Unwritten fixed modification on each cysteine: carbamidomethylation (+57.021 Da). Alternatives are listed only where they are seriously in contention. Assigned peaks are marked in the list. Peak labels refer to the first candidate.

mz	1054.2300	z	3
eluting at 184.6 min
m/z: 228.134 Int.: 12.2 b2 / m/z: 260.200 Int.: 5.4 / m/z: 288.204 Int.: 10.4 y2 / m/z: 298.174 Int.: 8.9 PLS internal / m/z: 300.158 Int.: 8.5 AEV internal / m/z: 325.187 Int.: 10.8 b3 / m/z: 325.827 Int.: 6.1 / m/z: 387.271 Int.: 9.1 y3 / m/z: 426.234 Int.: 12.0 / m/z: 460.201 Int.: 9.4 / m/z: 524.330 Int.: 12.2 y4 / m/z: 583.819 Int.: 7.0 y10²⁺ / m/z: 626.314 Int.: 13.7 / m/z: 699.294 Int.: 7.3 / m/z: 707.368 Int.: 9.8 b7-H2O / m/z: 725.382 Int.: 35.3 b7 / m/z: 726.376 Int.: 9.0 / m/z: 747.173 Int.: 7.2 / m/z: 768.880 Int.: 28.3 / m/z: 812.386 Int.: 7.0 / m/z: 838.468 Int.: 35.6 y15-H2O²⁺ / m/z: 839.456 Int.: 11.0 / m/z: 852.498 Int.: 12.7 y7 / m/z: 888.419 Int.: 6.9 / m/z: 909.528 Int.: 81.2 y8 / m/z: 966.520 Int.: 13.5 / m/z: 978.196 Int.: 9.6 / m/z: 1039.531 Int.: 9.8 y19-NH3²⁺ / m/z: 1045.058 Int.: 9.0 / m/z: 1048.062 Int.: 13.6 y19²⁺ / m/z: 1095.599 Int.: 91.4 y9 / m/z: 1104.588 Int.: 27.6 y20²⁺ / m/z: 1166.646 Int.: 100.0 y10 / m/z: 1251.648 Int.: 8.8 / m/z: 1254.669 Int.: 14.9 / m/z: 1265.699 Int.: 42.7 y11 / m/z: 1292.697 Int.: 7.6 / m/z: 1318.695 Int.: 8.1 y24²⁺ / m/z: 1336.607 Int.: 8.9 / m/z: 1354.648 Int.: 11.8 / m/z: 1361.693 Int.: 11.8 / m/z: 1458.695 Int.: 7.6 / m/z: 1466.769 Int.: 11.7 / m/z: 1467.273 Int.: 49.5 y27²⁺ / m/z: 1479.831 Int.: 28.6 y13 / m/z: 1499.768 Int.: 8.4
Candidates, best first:
#1 NIPLSQ[+0.9840]AEVIQEGSDVTLVAWGTQVHVIR (60%)
#2 NIPLSQAEVIQEGSDVTLVAWGTQVHVIR as its M+1 isotope (35%)
A deamidated peptide is hard to tell from a heavier isotope of the unmodified one.

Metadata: This one is from Homo sapiens. Recorded for this sample: material: cultured cells; medium: RPMI 1640 with 10% fetal calf serum. Fragmentation was carried out by HCD.